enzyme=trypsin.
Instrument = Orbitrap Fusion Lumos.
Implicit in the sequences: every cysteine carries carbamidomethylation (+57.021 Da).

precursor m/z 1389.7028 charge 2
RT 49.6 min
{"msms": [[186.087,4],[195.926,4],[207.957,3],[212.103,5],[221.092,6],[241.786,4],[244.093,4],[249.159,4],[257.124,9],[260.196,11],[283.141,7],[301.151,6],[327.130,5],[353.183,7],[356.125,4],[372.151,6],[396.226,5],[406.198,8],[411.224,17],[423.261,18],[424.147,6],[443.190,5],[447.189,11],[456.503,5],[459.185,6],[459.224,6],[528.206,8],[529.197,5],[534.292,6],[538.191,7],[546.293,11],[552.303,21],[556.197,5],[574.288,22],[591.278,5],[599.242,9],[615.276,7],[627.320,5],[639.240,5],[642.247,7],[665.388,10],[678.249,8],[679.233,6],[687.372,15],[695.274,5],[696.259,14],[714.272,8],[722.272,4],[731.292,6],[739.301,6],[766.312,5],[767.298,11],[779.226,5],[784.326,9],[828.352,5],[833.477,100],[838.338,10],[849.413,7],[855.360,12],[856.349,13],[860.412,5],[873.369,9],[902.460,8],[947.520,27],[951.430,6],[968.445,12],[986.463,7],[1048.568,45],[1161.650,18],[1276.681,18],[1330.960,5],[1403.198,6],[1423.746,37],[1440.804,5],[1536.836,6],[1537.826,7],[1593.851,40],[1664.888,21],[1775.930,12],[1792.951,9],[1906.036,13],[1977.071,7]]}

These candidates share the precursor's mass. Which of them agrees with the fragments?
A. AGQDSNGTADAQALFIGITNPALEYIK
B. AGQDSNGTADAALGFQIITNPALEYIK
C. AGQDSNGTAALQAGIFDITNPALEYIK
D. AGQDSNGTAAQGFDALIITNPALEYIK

Candidate C.

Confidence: 99%
Annotated peaks:
y2 260.196
y3 423.261
y4 552.303
y5 665.388
y7 833.477
y8 947.520
y9 1048.568
y10 1161.650
y11 1276.681
y12 1423.746
y13 1536.836
y14 1593.851
y15 1664.888
y16 1792.951
y17 1906.036
y18 1977.071
b3 257.124
b4 372.151
b5 459.185
b8 731.292
b10 873.369
b11 986.463
y4-H2O 534.292
y16-NH3 1775.930
b6-NH3 556.197
b8-NH3 714.272
b9-H2O 784.326
b10-H2O 855.360
b10-NH3 856.349
b11-H2O 968.445
int GQ 186.087
int NP 212.103
int QD 244.093
int NPA 283.141
int GTAA 301.151
int NPAL 396.226
int LEY 406.198
int PALE 411.224
int PALEY 574.288
int PALEYI 687.372
y13 isotope 1537.826